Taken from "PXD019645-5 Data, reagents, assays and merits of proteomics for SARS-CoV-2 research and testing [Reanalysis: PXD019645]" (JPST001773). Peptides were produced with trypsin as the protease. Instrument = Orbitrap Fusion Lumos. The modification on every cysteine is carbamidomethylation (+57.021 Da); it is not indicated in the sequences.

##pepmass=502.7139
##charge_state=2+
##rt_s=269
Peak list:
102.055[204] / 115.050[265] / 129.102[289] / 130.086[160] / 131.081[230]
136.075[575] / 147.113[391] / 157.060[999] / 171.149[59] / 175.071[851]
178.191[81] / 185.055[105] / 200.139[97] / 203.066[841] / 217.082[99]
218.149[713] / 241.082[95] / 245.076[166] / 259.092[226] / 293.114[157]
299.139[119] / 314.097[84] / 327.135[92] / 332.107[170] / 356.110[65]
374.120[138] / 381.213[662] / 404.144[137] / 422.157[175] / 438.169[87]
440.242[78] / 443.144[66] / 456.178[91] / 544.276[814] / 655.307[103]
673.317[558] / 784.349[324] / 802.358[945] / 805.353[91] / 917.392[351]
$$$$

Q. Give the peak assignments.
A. y1 (147.113), y2 (218.149), y3 (381.213), y4 (544.276), y5 (673.317), y6 (802.358), y7 (917.392), b2 (203.066), b3 (332.107), y1-H2O (129.102), y1-NH3 (130.086), y2-H2O (200.139), y5-H2O (655.307), y6-H2O (784.349), b2-H2O (185.055), b3-H2O (314.097), b4-H2O (443.144), a2 (175.071), internal DE-CO (217.082), internal EE-H2O (241.082), internal DE (245.076), internal EE (259.092), internal EY (293.114), internal YY-CO (299.139), internal YY (327.135), internal DEE-H2O (356.110), internal DEE (374.120), internal EEY-H2O (404.144), internal EEY (422.157), internal EYY (456.178), imm(E) (102.055), imm(Y) (136.075)

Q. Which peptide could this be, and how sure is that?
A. SDEEYYAK [99%]

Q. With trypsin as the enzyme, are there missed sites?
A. Zero missed sites.

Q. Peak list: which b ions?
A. b2 and b3.